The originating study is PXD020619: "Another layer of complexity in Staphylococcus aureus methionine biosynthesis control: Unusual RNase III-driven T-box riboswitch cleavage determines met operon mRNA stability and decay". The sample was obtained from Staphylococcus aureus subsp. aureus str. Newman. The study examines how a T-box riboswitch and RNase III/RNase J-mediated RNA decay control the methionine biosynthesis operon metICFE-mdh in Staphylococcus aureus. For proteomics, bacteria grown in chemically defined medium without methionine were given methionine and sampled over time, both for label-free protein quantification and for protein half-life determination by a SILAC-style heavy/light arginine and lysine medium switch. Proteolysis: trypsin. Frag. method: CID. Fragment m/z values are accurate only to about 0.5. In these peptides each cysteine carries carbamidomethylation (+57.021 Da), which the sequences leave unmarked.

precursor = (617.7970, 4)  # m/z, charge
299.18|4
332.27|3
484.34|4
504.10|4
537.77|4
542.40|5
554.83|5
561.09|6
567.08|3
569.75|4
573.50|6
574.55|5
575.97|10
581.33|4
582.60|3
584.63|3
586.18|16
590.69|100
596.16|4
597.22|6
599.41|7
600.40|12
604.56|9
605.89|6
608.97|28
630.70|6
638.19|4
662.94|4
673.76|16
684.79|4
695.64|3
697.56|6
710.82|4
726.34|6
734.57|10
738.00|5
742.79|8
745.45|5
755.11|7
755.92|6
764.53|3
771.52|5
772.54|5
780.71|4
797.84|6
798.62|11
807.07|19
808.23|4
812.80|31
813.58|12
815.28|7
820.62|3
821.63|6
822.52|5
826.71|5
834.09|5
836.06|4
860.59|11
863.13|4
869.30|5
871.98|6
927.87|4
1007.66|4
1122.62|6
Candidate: R(+10)DDSLENTFHVWCTSDNLLK(+8)
How sure: 0.99
Molecular formula: C93[13C]12H160N24[15N]6O36S | Theoretical neutral mass: 2467.1557 Da | Mass error: +1.3 ppm | Explained intensity: 12% | Bond coverage: 6 of 19 | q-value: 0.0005 | Organism: Staphylococcus aureus
Ions assigned: 697.56 (y6) | 798.62 (y7) | 764.53 (y12^2+) | 484.34 (b4) | 726.34 (b6) | 836.06 (b13^2+) | 734.57 (b18^3+) | 575.97 (y14-H2O^3+) | 604.56 (b10-H2O^2+)